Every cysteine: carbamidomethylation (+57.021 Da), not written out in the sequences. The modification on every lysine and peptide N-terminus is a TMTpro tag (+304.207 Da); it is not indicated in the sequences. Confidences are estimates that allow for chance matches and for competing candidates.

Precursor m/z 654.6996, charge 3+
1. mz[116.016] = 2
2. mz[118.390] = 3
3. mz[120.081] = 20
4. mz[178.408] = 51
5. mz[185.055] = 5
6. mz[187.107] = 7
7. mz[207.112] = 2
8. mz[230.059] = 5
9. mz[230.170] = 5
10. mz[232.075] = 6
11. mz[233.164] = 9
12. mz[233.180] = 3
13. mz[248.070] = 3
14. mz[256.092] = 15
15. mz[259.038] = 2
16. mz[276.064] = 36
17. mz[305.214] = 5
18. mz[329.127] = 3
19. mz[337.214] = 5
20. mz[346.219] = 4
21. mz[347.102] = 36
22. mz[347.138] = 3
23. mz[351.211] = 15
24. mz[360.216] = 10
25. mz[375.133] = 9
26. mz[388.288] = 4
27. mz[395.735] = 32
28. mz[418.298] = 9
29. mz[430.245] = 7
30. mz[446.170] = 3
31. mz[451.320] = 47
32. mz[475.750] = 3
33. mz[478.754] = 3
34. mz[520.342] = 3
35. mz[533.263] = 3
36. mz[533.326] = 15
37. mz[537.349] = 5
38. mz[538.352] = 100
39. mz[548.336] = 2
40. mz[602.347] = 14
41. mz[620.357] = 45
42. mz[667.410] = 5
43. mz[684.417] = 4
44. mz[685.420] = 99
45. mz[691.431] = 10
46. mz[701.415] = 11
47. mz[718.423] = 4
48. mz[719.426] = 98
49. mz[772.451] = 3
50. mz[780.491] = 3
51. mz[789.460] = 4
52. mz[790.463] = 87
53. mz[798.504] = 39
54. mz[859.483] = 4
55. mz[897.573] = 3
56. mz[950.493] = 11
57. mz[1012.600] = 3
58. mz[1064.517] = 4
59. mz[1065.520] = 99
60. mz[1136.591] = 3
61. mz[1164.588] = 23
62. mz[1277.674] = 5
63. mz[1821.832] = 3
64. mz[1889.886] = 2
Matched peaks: imm(F) at 120.081, int SV at 187.107, int AC at 232.075, int CD-CO at 248.070, int CD at 276.064, whole tag at 305.214, int ACD at 347.102, int CDV at 375.133, b1 at 418.298, int VACD at 446.170, y1 at 451.320, y2-H2O at 520.342, b2 at 533.326, y2 at 538.352, b3-H2O at 602.347, b3 at 620.357, y3-H2O at 667.410, y3 at 685.420, a4 at 691.431, b4-H2O at 701.415, b4 at 719.426, b5-H2O at 772.451, y4-H2O at 780.491, b5 at 790.463, y4 at 798.504, y5 at 897.573, b6 at 950.493, y6 at 1012.600, b7 at 1065.520, a8 at 1136.591, b8 at 1164.588, b9 at 1277.674
Leading candidate: LDSVACDVLFSK
Match probability: 99%
Runners-up: none found
Modified residues: only the fixed ones
Chemical formula: C75[13C]14H146N16[15N]4O26S
Precursor mass error: -1.0 ppm
Backbone bonds with an ion: 11 of 11
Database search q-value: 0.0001
Neutral mass: 1961.077 Da
Residues the ladder does not order: none

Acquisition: Source species: Homo sapiens. Digestion was done with trypsin. Acquisition: HCD on Orbitrap Fusion Lumos.